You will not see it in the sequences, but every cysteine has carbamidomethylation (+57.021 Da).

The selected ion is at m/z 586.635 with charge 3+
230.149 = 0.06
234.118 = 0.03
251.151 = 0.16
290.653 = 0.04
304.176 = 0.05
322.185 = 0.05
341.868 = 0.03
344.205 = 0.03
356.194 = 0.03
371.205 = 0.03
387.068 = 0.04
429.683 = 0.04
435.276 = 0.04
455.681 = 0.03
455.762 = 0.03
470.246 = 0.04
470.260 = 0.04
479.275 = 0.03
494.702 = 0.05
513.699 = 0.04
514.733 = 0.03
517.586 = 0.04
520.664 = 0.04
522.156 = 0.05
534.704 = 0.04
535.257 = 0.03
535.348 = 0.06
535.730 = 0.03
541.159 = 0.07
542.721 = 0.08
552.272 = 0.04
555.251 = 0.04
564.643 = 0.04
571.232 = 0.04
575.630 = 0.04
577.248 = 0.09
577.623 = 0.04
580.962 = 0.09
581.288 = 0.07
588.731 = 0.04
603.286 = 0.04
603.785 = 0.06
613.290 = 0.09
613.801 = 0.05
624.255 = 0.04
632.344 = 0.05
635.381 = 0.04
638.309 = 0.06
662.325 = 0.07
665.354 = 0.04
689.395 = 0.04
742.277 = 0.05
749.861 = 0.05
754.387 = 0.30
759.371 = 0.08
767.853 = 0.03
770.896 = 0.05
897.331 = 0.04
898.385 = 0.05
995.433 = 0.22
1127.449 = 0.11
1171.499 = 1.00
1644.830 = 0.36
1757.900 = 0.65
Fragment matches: 251.151: b2, 304.176: b3-H2O, 322.185: b3, 435.276: b4, 580.962: precursor-NH3(3+), 603.785: y11-H2O(2+), 635.381: b6, 662.325: y12(2+), 754.387: y14(2+), 770.896: b14(2+), 898.385: y8, 995.433: y9, 1644.830: y15
Best hit: LHAIVTKPYGEDSEAK
Confidence: probable, 90%
PTMs: none
Bond coverage: 8 of 15
Protein: Two-component response regulator (CCNA_02783, A0A0H3CD37)
Position in protein: 106-121
Taxon: Caulobacter vibrioides
Stretches of unproven order: V5-T6, Y9-E14, A15-K16

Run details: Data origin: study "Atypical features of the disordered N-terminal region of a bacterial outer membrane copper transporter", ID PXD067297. The origin of the sample is Caulobacter vibrioides NA1000. Conditions of this sample: strain: NA1000; medium: PYE. The protein sample was treated with trypsin for digestion. Measured on timsTOF Pro.